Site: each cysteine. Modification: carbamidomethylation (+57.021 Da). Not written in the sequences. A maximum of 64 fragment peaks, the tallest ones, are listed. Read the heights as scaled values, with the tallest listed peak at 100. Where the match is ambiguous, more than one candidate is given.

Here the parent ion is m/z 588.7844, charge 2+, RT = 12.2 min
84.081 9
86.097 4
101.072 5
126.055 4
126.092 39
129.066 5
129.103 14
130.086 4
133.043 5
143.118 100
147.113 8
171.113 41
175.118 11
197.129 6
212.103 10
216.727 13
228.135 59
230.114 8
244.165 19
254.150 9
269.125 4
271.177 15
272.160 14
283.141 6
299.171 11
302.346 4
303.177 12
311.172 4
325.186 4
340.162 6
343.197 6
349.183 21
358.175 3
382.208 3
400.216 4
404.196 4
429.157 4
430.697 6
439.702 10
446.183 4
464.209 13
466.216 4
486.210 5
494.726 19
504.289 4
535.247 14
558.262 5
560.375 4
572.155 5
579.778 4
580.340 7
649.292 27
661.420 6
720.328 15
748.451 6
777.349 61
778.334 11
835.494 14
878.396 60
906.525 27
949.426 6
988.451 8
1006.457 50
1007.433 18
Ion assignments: y1 +R at 175.12, y3 +SS at 349.18, y4 +D at 464.21, y5 +A at 535.25, y6 +N at 649.29, y7 +A at 720.33, y8 +G at 777.35, y9 +T at 878.40, y9++ at 439.70, y10 +A at 949.43, y11 +G at 1006.46, b2 +AV at 171.11, b3 +G at 228.14, b4 +A at 299.17, b5 +T at 400.22, y9-H2O++ at 430.70, y10-H2O++ at 466.22, y11-H2O at 988.45, y11-H2O++ at 494.73, b5-H2O at 382.21, a2 at 143.12, a4 at 271.18, precursor-H2O++ at 579.78, internal GA-CO at 101.07, internal GA at 129.07, internal GAT-H2O at 212.10, internal GAT at 230.11
Sequences that fit:
#1 AVGATGANADSSR - confident, 99%
Modified residues: none
Calculated monoisotopic mass: 1175.5531 Da
Intensity explained: 65%
Bonds covered: 10 of 12
Species: Giardia duodenalis

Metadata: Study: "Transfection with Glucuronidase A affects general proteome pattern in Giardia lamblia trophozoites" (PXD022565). The sample was sourced from Giardia duodenalis assemblage B. Sample details: strain: WBC6; material: trophozoites; genotype: wild type (untransfected); medium: modified TYI-S-33. Digest: trypsin. Acquired on Q Exactive HF with HCD.